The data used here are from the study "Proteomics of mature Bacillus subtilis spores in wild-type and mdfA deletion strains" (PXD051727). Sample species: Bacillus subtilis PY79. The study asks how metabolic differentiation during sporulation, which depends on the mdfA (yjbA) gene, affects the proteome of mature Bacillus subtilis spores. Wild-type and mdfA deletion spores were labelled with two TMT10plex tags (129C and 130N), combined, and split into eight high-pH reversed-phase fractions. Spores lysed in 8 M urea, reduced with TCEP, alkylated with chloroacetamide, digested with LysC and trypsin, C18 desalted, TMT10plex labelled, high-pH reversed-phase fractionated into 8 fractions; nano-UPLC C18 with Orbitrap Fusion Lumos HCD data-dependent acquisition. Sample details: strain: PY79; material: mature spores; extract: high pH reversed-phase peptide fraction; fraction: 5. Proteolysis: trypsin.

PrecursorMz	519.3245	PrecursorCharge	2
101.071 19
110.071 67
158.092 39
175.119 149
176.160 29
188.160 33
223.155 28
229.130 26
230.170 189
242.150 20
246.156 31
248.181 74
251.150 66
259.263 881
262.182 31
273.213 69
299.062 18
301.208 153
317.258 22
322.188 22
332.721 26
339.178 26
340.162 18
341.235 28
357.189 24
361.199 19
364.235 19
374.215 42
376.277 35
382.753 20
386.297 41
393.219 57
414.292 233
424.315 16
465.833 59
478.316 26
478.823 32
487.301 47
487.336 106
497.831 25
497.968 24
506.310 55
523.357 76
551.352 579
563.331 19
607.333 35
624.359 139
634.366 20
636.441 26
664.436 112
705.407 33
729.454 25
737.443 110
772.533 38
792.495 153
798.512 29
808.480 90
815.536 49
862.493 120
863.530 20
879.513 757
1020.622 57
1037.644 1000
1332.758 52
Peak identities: precursor = 1037.644, b3 = 551.352, b2 = 414.292, intact tag = 230.170, b5 = 792.495, b1 = 301.208, y1 = 175.119, y5 = 624.359, b4 = 664.436, y6 = 737.443, a3 = 523.357, a1 = 273.213, imm. H = 110.071, y4 = 487.301, y3 = 374.215, a2 = 386.297, y1-NH3 = 158.092, y5-NH3 = 607.333, y2 = 246.156, b4 2+ = 332.721, a4 = 636.441, y2-NH3 = 229.130, y3-NH3 = 357.189, b6 = 863.530, IHI internal = 364.235, imm. Q = 101.071
Ranked matches:
- [+229.1629]-AIHIQAR, probability 0.99
Mods: a TMT 6/10/11-plex tag on the N-terminus; Molecular formula: C43[13C]4H81N14[15N]O11; Bond coverage: 6 of 6; Organism: Bacillus subtilis; Observed mass: 1036.634 Da; Order not shown by the fragments: none